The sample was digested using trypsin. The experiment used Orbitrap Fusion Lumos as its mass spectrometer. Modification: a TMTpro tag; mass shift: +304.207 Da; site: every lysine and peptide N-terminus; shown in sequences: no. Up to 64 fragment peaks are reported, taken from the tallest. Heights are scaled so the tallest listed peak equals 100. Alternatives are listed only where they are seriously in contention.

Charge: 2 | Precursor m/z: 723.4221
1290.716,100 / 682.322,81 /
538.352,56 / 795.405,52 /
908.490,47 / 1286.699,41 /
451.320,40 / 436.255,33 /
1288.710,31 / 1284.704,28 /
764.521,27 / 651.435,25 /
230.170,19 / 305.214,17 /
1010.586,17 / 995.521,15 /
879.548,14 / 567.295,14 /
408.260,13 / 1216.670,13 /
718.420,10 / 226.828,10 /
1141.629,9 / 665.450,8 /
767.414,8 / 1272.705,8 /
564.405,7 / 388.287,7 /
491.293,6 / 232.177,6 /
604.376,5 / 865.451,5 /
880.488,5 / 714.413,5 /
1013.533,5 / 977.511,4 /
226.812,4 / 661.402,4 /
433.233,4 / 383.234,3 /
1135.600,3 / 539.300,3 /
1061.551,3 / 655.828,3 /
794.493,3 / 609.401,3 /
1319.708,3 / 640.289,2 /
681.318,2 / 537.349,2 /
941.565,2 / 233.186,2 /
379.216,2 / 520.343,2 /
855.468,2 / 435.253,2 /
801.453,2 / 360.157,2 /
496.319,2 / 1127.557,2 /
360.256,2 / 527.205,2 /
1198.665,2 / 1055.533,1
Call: MMDLISK
Estimated confidence: 99%
Molecular formula: C51[13C]14H114N10[15N]4O17S2; Error: +1.2 ppm; Explained intensity: 55%; Cleavages seen: 6 of 6; Neutral mass: 1444.830 Da
Assignments:
* 451.320 = y1
* 538.352 = y2
* 651.435 = y3
* 764.521 = y4
* 879.548 = y5
* 1010.586 = y6
* 436.255 = b1
* 567.295 = b2
* 682.322 = b3
* 795.405 = b4
* 908.490 = b5
* 995.521 = b6
* 520.343 = y2-18
* 977.511 = b6-18
* 408.260 = a1
* 539.300 = a2
* 767.414 = a4
* 714.413 = precursor-18^2
* 360.157 = internal MDL
* 305.214 = tag ion